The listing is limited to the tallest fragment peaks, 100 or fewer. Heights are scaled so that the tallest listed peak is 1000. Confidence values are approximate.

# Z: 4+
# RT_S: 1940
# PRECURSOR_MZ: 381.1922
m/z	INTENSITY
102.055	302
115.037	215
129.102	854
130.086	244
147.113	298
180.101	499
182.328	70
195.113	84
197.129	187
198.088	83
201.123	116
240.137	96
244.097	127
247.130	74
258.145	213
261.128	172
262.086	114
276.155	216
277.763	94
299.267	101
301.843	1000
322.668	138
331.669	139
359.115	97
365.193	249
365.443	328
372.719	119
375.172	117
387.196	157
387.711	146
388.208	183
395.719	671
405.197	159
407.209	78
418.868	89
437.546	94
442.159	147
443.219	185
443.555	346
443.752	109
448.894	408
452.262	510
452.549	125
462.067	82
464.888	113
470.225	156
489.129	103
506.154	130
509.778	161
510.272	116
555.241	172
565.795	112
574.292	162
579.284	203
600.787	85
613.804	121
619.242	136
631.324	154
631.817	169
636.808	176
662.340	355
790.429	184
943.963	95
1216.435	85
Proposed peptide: LM(+15.99)NEDIKEKEEK
Probability: 0.99
PTMs: oxidation on M2; Molecular formula: C63H108N16O25S; Theoretical neutral mass: 1520.7392 Da; Intensity explained: 60%; Bonds covered: 10 of 11; Source protein: Energy-dependent translational throttle protein EttA (ettA, A0A6N2RKV7); Location: 308-319; Protein's organism: Bacteroides intestinalis; Neutral mass: 1520.740 Da; Order not fixed by the main ion series: E8-K9
Assigned peaks:
102.055  immonium E
129.102  y1-H2O
130.086  y1-NH3
147.113  y1
197.129  b2-CH4SO
258.145  y2-H2O
261.128  b2
262.086  internal M(+15.99)N
276.155  y2
301.843  y7^3
322.668  y5-H2O^2
331.669  y5^2
365.193  precursor-CH4SO^4
365.443  precursor-CH4SO^4 isotope
375.172  b3
395.719  y6^2
405.197  y3
443.752  y7-NH3^2
452.262  y7^2
470.225  y11^3
506.154  internal M(+15.99)NED
509.778  y8^2
555.241  b5-CH4SO
574.292  y9^2
619.242  b5
631.324  y10^2
662.340  y5
790.429  y6

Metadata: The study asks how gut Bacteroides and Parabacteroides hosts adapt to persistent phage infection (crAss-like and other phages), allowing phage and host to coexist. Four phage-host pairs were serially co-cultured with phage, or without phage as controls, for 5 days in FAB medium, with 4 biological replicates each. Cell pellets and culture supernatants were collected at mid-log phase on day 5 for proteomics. The digestion used trypsin. Setup: Orbitrap Exploris 480, HCD.